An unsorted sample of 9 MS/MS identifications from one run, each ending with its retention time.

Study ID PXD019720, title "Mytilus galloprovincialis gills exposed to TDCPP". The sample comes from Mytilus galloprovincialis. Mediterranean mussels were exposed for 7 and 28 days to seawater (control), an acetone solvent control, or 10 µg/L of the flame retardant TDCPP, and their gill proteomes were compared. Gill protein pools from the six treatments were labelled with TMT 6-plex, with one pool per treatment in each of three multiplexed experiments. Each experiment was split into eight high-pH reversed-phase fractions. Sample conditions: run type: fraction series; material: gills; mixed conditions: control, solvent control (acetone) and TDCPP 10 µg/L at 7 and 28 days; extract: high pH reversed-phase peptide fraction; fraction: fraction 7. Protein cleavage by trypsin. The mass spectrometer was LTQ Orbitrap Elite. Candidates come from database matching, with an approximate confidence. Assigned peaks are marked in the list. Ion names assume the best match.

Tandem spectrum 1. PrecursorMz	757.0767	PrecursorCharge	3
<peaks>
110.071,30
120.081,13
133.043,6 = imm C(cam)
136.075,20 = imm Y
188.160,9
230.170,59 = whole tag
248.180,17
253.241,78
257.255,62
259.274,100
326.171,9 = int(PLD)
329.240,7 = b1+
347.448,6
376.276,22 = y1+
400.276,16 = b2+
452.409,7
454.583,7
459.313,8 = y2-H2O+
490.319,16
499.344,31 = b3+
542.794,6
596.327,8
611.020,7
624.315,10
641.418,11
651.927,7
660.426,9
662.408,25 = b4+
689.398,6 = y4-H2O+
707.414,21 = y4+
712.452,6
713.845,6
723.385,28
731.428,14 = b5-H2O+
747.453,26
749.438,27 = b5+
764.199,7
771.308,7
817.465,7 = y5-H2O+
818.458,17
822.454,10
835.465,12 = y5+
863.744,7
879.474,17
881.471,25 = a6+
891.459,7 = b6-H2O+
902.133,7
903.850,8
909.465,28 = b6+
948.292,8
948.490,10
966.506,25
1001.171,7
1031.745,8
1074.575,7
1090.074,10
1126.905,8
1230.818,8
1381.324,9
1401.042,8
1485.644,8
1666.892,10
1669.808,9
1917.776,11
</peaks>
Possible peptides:
1. [TMT6plex]-VAVYSC[Carbamidomethyl]PLDSLQTETK[TMT6plex] 99%
Eluted at 148.0 min

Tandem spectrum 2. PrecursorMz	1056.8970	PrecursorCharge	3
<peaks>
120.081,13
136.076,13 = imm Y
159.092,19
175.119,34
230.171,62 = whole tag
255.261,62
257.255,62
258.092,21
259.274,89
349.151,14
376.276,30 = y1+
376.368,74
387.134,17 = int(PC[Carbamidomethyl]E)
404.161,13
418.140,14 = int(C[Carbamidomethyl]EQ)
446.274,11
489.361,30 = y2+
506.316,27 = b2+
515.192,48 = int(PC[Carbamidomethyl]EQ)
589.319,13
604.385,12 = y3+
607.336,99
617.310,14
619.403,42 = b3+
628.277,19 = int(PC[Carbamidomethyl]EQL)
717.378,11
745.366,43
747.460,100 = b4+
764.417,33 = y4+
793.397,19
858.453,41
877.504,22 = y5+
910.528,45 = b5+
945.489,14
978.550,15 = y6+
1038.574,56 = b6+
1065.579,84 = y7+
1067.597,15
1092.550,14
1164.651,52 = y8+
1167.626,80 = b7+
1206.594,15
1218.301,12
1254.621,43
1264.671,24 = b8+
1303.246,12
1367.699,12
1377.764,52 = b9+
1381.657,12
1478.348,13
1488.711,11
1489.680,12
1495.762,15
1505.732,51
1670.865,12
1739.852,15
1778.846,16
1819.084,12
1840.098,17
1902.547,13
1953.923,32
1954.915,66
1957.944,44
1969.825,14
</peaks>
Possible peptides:
1. [TMT6plex]-YLLQYQEPIPC[Carbamidomethyl]EQLVSTLC[Carbamidomethyl]DIK[TMT6plex] 99%
Eluted at 216.1 min

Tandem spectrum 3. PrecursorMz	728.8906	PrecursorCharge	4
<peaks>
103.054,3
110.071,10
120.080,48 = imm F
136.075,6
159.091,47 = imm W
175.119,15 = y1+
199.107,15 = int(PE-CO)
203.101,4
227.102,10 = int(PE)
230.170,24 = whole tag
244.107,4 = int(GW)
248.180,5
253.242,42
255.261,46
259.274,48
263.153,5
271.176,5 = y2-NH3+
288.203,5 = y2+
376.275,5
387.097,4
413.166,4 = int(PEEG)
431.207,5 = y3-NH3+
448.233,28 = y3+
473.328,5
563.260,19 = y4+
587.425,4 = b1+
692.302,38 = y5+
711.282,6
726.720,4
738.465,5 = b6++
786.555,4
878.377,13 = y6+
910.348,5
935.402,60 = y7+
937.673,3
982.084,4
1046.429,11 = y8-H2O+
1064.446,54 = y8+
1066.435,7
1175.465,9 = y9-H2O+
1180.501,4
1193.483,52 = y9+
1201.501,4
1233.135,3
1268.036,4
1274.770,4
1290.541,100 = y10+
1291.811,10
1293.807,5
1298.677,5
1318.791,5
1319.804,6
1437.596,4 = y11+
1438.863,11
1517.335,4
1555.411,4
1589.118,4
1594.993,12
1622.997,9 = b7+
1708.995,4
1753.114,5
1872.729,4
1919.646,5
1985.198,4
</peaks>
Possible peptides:
1. [TMT6plex]-K[TMT6plex]K[TMT6plex]PFTWFPEEGWEDC[Carbamidomethyl]IR 99%
Eluted at 154.1 min

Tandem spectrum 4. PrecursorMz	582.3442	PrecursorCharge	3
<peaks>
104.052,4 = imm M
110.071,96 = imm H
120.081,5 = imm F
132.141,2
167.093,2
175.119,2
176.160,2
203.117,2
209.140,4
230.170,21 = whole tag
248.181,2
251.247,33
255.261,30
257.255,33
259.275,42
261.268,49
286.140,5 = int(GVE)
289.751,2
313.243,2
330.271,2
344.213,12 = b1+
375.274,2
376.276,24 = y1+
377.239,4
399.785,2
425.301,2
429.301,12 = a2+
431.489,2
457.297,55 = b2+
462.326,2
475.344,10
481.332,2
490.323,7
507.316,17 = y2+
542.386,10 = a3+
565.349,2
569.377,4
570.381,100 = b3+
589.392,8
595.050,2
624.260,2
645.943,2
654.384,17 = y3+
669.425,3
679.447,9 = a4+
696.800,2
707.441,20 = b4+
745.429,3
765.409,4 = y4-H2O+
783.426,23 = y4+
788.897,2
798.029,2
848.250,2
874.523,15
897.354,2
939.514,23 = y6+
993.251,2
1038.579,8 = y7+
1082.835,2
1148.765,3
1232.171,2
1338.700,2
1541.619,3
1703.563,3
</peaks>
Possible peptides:
1. [TMT6plex]-NLLHVGVEFMK[TMT6plex] 99%
Eluted at 143.7 min

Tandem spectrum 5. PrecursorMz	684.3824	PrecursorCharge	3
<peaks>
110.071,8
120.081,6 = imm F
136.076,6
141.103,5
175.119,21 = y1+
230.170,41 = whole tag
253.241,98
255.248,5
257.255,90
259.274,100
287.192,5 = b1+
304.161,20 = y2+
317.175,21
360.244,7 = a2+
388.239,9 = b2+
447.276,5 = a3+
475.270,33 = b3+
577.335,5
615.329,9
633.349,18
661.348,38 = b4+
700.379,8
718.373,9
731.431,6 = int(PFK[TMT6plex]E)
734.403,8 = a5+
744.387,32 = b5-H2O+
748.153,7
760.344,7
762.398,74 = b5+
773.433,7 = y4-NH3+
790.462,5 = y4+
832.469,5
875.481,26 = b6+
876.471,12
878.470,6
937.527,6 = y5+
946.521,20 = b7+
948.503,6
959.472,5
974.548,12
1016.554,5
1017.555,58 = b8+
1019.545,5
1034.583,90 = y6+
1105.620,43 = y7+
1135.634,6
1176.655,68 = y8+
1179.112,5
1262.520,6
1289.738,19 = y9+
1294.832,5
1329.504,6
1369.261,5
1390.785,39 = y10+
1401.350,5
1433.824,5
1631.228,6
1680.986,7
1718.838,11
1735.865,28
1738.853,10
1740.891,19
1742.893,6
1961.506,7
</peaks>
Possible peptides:
1. [TMT6plex]-GTSWTLAAPFK[TMT6plex]EER 99%
Eluted at 130.0 min

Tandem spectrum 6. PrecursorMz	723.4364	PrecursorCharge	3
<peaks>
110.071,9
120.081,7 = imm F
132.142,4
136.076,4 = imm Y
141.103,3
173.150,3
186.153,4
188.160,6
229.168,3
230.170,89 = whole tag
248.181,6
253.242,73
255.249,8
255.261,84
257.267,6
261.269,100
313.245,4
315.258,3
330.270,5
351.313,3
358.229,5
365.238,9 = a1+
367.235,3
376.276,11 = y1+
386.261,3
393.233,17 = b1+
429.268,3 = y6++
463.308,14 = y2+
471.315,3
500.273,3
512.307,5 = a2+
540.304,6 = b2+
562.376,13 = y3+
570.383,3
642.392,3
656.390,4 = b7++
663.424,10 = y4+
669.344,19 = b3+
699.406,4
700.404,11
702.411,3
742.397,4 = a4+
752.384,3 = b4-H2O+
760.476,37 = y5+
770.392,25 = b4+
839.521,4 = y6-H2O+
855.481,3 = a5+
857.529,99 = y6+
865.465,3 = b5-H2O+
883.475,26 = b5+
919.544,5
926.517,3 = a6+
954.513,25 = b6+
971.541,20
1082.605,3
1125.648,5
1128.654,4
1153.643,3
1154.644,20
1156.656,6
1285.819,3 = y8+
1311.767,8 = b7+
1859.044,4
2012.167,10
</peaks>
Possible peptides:
1. [TMT6plex]-YFETLAK[TMT6plex]PPTVSK[TMT6plex] 99%
Eluted at 129.6 min

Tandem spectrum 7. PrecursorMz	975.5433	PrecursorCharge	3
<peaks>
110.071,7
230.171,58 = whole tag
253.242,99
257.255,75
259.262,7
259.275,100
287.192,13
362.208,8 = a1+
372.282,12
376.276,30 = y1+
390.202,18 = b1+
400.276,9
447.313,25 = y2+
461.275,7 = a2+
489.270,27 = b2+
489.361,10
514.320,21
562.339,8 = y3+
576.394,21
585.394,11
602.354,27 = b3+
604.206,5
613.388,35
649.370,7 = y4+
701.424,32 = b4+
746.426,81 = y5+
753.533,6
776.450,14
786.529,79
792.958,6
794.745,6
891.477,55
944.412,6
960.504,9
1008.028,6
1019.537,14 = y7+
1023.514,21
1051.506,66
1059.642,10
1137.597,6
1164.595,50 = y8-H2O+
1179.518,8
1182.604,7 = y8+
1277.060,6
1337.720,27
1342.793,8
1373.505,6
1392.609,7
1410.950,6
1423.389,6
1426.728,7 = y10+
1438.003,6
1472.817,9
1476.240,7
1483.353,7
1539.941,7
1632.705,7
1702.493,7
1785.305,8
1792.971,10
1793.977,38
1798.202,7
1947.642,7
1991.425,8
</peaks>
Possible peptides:
1. [TMT6plex]-C[Carbamidomethyl]VIVPLK[TMT6plex]TEMLYC[Carbamidomethyl]IPSDAK[TMT6plex] 99%
Eluted at 174.1 min

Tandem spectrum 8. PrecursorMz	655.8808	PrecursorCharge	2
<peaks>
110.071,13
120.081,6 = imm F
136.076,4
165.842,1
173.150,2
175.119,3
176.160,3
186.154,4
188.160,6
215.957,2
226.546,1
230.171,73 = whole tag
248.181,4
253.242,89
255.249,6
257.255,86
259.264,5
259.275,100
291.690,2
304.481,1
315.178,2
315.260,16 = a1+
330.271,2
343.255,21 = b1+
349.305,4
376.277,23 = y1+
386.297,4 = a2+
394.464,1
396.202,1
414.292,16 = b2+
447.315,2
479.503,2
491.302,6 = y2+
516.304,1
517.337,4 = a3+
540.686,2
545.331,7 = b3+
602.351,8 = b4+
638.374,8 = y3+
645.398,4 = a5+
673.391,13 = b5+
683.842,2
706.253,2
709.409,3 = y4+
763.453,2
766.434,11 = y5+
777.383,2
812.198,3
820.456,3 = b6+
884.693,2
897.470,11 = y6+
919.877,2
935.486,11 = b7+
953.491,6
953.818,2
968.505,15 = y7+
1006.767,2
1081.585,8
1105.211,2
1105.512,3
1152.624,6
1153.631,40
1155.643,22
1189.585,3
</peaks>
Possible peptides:
1. [TMT6plex]-LAMGAFDK[TMT6plex] 99%
Eluted at 130.2 min

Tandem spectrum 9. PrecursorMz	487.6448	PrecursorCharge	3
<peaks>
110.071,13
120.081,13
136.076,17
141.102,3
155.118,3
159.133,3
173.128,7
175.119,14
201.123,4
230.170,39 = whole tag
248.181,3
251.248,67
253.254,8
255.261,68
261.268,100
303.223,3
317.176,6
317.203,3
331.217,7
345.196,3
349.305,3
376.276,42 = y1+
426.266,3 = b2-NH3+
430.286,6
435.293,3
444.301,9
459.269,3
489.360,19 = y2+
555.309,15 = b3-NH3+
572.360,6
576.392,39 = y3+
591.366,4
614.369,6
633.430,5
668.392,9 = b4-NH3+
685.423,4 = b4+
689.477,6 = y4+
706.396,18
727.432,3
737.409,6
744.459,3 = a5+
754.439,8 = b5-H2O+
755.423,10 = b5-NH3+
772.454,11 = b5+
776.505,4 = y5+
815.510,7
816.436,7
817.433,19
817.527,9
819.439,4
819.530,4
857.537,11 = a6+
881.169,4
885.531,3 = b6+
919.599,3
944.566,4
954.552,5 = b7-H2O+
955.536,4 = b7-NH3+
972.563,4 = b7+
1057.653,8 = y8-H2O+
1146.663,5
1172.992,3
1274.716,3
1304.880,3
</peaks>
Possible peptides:
1. [TMT6plex]-RGELSLSLK[TMT6plex] 99%
Eluted at 96.3 min